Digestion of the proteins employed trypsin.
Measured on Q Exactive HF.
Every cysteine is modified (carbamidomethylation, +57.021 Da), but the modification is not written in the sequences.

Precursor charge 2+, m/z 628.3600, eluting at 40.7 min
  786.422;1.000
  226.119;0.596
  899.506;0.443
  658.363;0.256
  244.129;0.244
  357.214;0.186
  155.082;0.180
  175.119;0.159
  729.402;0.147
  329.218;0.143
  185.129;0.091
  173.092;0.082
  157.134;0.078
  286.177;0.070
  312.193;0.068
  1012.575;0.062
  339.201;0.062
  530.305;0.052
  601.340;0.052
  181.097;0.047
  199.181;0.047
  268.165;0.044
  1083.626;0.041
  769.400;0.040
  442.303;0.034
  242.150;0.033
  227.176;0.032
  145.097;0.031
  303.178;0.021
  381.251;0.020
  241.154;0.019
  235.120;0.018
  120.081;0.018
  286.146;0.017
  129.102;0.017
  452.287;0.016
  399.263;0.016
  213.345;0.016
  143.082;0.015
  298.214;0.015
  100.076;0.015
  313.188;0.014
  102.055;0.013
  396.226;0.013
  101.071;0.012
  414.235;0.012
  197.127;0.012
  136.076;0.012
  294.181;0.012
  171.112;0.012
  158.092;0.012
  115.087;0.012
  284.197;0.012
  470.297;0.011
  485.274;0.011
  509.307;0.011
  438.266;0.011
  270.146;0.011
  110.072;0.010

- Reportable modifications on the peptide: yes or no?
  No reportable modification.

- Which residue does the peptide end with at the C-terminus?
  Arginine, i.e. R.

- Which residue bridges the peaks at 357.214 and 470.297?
  Gap: 113.083 | Match: leucine or isoleucine (L/I) | Residue mass: 113.084

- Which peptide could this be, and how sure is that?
  ATALLGAGANLQR
Assignment confidence: very strong, 99%

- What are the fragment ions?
  101.07 (imm Q), 145.10 (a2), 155.08 (b2-H2O), 157.13 (internal AL-CO), 158.09 (y1-NH3), 171.11 (internal LG), 173.09 (b2), 175.12 (y1), 185.13 (internal AL), 199.18 (internal LL-CO), 226.12 (b3-H2O), 227.18 (internal LL), 242.15 (internal LQ), 244.13 (b3), 268.17 (internal TAL-H2O), 284.20 (internal LLG), 286.18 (internal TAL), 298.21 (internal ALL), 303.18 (y2), 329.22 (a4), 339.20 (b4-H2O), 357.21 (b4), 399.26 (internal TALL), 442.30 (a5), 452.29 (b5-H2O), 470.30 (b5), 509.31 (b6-H2O), 530.31 (y4), 601.34 (y5), 658.36 (y6), 729.40 (y7), 769.40 (y8-NH3), 786.42 (y8), 899.51 (y9), 1083.63 (y11)

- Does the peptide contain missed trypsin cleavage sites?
  Zero.

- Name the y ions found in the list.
  y1, y2, y4, y5, y6, y7, y8, y9 and y11.

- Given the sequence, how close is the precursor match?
  m/z (calc) = 628.3595; error = +0.8 ppm.